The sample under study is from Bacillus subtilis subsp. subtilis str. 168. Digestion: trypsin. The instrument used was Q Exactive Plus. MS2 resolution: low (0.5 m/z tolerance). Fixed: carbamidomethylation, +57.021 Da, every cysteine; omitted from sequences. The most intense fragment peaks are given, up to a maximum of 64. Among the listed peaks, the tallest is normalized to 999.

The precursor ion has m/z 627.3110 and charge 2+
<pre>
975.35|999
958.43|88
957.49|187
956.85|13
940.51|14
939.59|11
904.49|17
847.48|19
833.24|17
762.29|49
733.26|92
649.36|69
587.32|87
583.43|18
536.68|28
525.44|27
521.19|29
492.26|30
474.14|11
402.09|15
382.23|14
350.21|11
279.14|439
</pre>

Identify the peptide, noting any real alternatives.
VYGTALQNGAPY
Confidence in the match: very strong

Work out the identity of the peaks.
b10: 975.35
y2: 279.14
b10-18: 957.49
b7: 733.26
b6-18: 587.32
y6: 649.36
y7: 762.29
b5: 492.26
y5: 521.19
b8: 847.48
b9: 904.49
y3: 350.21

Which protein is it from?
23S rRNA (guanosine(2553)-2'-O)-methyltransferase RlmP (rlmP, P94538), residues 179 to 190.

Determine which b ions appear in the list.
b5, b7, b8, b9 and b10.